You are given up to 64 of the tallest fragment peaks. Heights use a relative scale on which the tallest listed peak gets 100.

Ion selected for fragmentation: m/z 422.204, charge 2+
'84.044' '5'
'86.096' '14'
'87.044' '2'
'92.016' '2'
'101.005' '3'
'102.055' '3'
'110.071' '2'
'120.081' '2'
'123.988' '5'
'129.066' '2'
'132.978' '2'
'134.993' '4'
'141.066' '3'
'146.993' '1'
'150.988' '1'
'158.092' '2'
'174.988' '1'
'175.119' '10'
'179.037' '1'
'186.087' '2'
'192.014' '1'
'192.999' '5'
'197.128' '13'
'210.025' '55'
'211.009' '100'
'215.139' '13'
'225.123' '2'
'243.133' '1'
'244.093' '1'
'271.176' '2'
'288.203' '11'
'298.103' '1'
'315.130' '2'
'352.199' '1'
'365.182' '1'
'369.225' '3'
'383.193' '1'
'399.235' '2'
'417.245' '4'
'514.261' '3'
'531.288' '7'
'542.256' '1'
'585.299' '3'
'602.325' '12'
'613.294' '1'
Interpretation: no reliable match

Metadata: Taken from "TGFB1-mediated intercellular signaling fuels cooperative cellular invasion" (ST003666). Sampled organism(s): Homo sapiens. Experimental condition: material: conditioned medium; strain: leader subpopulation. The digestion used trypsin. MS2 spectra: HCD, acquired on Thermo Orbitrap Fusion Lumos Tribrid.